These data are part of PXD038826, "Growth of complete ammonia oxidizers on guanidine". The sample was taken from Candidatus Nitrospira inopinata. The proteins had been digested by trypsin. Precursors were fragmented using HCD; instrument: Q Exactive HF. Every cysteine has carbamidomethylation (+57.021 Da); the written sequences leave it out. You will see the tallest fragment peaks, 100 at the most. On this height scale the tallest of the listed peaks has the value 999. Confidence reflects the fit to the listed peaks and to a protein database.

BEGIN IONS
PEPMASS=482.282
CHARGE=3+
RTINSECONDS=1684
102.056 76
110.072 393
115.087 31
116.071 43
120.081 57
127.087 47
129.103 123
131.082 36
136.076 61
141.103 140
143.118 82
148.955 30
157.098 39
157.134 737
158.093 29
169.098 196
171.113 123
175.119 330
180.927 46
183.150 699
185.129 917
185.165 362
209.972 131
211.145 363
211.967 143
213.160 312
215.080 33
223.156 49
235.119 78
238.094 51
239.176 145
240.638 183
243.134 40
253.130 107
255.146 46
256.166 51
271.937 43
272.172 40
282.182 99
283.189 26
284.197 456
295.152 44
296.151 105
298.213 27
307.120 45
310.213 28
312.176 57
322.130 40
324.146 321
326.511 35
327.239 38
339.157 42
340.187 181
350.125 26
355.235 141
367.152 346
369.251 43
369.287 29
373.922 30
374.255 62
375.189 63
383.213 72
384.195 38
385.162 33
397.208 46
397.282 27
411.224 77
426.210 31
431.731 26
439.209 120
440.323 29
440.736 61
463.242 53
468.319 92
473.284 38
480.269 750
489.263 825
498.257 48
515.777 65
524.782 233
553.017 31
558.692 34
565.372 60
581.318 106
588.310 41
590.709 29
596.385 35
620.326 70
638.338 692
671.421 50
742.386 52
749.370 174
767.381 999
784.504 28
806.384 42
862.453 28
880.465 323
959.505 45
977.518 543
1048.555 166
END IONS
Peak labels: 767.381 [y7] | 185.129 [b2] | 489.263 [y9^2+] | 480.269 [y4] | 157.134 [a2] | 183.150 [int. PI-CO] | 638.338 [y6] | 977.518 [y9] | 284.197 [b3] | 110.072 [imm H] | 211.145 [int. PI] | 185.165 [int. VI-CO] | 175.119 [y1] | 880.465 [y8] | 213.160 [int. VI] | 524.782 [y10^2+] | 169.098 [int. AP] | 240.638 [y4^2+] | 340.187 [int. PIE] | 749.370 [y7-H2O] | 1048.555 [y10] | 355.235 [int. AVIA] | 141.103 [int. AP-CO] | 171.113 [int. AV] | 581.318 [y5] | 282.182 [int. IAP] | 468.319 [b5] | 143.118 [int. AV-CO] | 411.224 [int. APIE] | 102.056 [imm E] | 383.213 [y3] | 620.326 [y6-H2O] | 515.777 [y10-H2O^2+] | 375.189 [y7-H2O^2+] | 440.736 [y8^2+] | 565.372 [b6] | 312.176 [y2] | 463.242 [y4-NH3] | 498.257 [int. PIEGT] | 397.208 [int. PIEG] | 959.505 [y9-H2O] | 295.152 [y2-NH3] | 243.134 [int. IE] | 384.195 [y7^2+] | 158.093 [y1-NH3] | 440.323 [a5] | 369.287 [a4] | 862.453 [y8-H2O] | 397.282 [b4] | 431.731 [y8-H2O^2+]
Rank 1: LAVIAPIEGTPAHR (confidence 99%)
Mods: none; Elemental formula: C65H109N19O18; Calculated monoisotopic mass: 1443.8198 Da; Matched intensity: 78%; Protein match: Carboxy-terminal-processing protease (ctpA, A0A0S4L0D6); Residues: 116-129; Measured neutral mass: 1443.824 Da; Order taken from the database: L1-A2